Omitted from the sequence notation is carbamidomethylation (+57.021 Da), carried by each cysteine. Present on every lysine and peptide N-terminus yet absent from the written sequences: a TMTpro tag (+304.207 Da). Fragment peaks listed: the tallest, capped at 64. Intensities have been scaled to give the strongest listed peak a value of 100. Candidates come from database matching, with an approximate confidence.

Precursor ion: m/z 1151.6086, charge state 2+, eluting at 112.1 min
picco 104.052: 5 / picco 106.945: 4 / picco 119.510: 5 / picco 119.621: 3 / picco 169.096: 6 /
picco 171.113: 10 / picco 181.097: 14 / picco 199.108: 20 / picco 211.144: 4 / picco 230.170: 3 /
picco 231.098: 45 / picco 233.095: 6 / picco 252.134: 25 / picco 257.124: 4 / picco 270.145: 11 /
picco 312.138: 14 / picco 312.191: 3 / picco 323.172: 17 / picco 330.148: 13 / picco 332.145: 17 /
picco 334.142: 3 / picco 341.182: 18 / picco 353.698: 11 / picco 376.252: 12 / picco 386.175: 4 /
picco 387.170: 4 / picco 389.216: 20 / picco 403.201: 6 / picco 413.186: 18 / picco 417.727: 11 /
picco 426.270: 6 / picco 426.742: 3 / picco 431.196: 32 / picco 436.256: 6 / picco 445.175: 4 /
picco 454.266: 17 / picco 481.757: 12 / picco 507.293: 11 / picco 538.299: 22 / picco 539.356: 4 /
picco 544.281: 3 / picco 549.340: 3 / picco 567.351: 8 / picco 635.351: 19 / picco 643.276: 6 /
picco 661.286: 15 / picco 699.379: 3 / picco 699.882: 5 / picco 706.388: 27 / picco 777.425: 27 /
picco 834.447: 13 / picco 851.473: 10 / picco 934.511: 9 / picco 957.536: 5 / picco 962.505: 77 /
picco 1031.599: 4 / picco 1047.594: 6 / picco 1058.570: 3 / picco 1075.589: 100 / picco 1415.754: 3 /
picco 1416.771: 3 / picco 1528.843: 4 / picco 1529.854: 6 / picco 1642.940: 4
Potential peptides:
- AMQAAGQIPATALLPTMTPD, probability 99%
Modifications: only the fixed ones; Calculated mass: 2301.2033 Da; Precursor mass error: -0.3 ppm; Explained intensity: 76%; Cleavages seen: 13 of 19; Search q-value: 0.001; Protein: Splicing factor U2AF 65 kDa subunit (U2AF2, P26368); Residues: 109-128; Organism: Homo sapiens; Measured neutral mass: 2301.203 Da; Order taken from the database: P9-A12, P15-M17, P19-D20
Fragment assignments: {"y2+": 231.098, "y3+": 332.145, "y6+": 661.286, "b1+": 376.252, "b2+": 507.293, "b3+": 635.351, "b4+": 706.388, "b5+": 777.425, "b6+": 834.447, "b7+": 962.505, "b8+": 1075.589, "b12+": 1415.754, "b13+": 1528.843, "y4-H2O+": 445.175, "y6-H2O+": 643.276, "b8-NH3+": 1058.570, "a7+": 934.511, "a8+": 1047.594, "internal PA": 169.096, "internal PT-CO": 171.113, "internal PT-H2O": 181.097, "internal PT": 199.108, "internal IP": 211.144, "internal TM": 233.095, "internal PAT-H2O": 252.134, "internal AGQ": 257.124, "internal PAT": 270.145, "internal PTM-H2O": 312.138, "internal LPT": 312.191, "internal PTM": 330.148, "internal TMT": 334.142, "internal PATA": 341.182, "internal PTMT": 431.196, "internal PATAL": 454.266, "internal PATALL": 567.351, "imm M": 104.052, "b13+ M+1": 1529.854}

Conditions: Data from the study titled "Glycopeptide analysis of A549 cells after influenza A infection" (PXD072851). Host proteins cross-linked to influenza A haemagglutinin were knocked down by siRNA in A549 cells, and the effect on the host proteome and on haemagglutinin glycosylation after infection was measured. Full proteome and glycopeptide-enriched samples were TMT-labelled, pooled and pre-fractionated before LC-MS/MS; these runs are full-proteome fractions of one TMT set. Recorded for this sample: organism: Homo sapiens; influenza A virus; strain: A549; material: cells; fraction: F14. enzyme=trypsin. Fragmentation = HCD.